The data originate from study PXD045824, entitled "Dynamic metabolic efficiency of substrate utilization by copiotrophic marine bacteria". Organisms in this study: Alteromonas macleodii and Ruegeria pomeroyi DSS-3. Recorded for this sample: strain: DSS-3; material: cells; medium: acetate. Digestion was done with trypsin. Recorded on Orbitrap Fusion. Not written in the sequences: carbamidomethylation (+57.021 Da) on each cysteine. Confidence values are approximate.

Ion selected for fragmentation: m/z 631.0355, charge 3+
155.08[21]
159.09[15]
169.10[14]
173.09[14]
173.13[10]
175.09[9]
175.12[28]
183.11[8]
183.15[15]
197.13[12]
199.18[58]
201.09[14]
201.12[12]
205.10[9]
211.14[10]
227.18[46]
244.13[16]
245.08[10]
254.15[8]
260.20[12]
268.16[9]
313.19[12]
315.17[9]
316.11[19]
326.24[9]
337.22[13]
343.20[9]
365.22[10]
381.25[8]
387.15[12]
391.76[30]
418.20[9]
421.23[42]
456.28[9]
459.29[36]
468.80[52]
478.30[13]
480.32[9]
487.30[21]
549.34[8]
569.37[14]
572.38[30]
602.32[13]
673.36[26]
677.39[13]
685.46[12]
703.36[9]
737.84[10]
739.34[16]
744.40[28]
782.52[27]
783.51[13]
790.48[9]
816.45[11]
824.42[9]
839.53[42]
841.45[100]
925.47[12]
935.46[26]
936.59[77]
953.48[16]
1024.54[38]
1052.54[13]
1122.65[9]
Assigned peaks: 199.18 [a(2)] | 227.18 [b(2)] | 244.13 [int. TAA] | 260.20 [y(2)] | 268.16 [int. GPL] | 313.19 [int. LAQ] | 315.17 [int. TAAA] | 316.11 [int. AED] | 326.24 [b(3)] | 343.20 [int. VTAA] | 365.22 [int. PGPL] | 381.25 [int. GPLL] | 387.15 [int. AAED] | 391.76 [y(7)++] | 459.29 [y(4)] | 468.80 [y(9)++] | 478.30 [int. PGPLL] | 480.32 [b(5)-H2O] | 549.34 [int. PGPLLA] | 569.37 [b(6)] | 572.38 [y(5)] | 685.46 [y(6)] | 782.52 [y(7)] | 839.53 [y(8)] | 936.59 [y(9)] | 1122.65 [y(11)]
ID: IIVTAAAEDAPGPLLAQLK (99%)
Mods: none; Formula: C86H147N21O26; Precursor error: +1.1 ppm; Intensity explained: 47%; Backbone bonds with an ion: 11 of 18; Protein's organism: Ruegeria pomeroyi; Order not fixed by the main ion series: T4-A6, A7-E8, D9-A10, A16-Q17, L18-K19